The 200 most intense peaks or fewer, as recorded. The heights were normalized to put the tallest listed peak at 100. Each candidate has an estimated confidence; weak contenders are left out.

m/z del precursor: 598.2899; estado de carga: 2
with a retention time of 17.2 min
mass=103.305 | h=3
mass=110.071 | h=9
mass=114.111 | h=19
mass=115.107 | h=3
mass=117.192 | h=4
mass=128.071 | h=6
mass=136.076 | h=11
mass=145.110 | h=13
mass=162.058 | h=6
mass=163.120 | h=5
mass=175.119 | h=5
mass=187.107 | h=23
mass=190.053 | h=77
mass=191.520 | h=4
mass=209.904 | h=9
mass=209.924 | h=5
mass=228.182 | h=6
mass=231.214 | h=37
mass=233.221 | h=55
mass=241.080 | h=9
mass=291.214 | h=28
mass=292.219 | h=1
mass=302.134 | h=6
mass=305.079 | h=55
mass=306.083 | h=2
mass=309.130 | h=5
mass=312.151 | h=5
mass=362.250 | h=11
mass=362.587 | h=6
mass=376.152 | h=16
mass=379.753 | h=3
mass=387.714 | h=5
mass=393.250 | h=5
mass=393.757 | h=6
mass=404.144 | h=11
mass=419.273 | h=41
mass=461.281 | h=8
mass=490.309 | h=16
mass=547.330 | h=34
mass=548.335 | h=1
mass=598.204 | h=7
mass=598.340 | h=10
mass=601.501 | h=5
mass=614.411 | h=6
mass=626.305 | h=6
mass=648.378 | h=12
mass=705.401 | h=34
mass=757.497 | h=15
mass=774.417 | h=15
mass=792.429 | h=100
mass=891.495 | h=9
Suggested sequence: [+42.0106]-M[+15.9949]DVSGTGAGAK[+144.1021]
ID confidence: confident, 99%
Mods: acetylation on the N-terminus, oxidation on M1 and an iTRAQ 4-plex tag on K11
Molecular formula: C45[13C]3H82N13[15N]O19S
Theoretical neutral mass: 1194.5672 Da
Explained intensity: 69%
Backbone bonds with an ion: 10 of 10
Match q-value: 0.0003
Matched peaks: 792.429 (y8) | 190.053 (b1) | 305.079 (b2) | 419.273 (y3) | 547.330 (y5) | 705.401 (y7) | 291.214 (y1) | 187.107 (int. VS) | 114.111 (tag reporter) | 376.152 (a3) | 490.309 (y4) | 774.417 (y8-18) | 145.110 (cleaved tag) | 648.378 (y6) | 362.250 (y2) | 404.144 (b3) | 891.495 (y9) | 241.080 (b2-64) | 162.058 (a1) | 302.134 (int. DVS) | 387.714 (y8-18(2+)) | 115.107 (tag reporter) | 306.083 (b2 M+1) | 292.219 (y1 M+1) | 548.335 (y5 M+1)

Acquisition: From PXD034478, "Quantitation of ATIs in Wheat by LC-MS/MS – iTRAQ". Species listed for the study: Triticum aestivum and Triticum turgidum subsp. durum. Peptides were produced with trypsin as the protease. Spectra from Q Exactive HF.